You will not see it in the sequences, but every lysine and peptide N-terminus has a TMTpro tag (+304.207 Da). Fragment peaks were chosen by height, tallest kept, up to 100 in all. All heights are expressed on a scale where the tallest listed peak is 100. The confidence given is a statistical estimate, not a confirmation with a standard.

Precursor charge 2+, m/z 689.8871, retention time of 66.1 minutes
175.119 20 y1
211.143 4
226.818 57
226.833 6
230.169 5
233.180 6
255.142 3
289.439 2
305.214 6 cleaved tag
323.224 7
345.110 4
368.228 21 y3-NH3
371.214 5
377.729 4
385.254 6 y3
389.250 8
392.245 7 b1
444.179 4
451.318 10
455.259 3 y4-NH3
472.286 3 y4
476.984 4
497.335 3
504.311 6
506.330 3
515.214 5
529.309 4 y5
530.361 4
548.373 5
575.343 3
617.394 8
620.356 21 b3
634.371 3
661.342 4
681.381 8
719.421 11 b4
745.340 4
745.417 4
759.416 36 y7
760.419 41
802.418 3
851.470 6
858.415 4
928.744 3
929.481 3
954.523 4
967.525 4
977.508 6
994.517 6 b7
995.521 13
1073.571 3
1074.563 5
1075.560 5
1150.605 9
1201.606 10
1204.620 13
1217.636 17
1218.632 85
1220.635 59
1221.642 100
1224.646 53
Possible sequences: {"SLDVMGSPIR": 0.99}
Mods: only the fixed ones; Molecular formula: C53[13C]7H104N14[15N]2O18S; Precursor error: -1.0 ppm; Bond coverage: 7 of 9; Stretches of unproven order: L2-D3, P8-I9

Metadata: Proteins were digested with trypsin. Instrument = Orbitrap Fusion Lumos.